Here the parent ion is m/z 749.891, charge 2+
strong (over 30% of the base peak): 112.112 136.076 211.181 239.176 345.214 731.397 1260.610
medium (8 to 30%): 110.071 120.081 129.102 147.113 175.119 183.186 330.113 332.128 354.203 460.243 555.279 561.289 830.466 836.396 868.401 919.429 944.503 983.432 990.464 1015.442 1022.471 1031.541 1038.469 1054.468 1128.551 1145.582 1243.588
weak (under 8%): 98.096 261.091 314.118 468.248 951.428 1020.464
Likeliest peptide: [+26.0157]-VLDNSNVGITDPTK
Posterior probability: 75%
Not ruled out: other - 25%
Fragment annotation: 147.113 = y1, 345.214 = y3, 460.243 = y4, 561.289 = y5, 731.397 = y7, 830.466 = y8, 944.503 = y9, 1031.541 = y10, 1145.582 = y11, 1260.610 = y12, 239.176 = b2, 354.203 = b3, 468.248 = b4, 555.279 = b5, 129.102 = y1-H2O, 1128.551 = y11-NH3, 1243.588 = y12-NH3, 98.096 = a1, 211.181 = a2

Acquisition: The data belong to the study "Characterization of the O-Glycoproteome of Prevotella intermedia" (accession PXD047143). Organism(s): Prevotella intermedia ATCC 25611 = DSM 20706. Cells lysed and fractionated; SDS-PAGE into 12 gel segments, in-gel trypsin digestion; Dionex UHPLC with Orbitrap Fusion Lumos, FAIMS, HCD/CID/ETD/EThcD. Recorded for this sample: strain: ATCC 25611. Enzyme used for proteolysis: trypsin. Spectra from Orbitrap Fusion Lumos.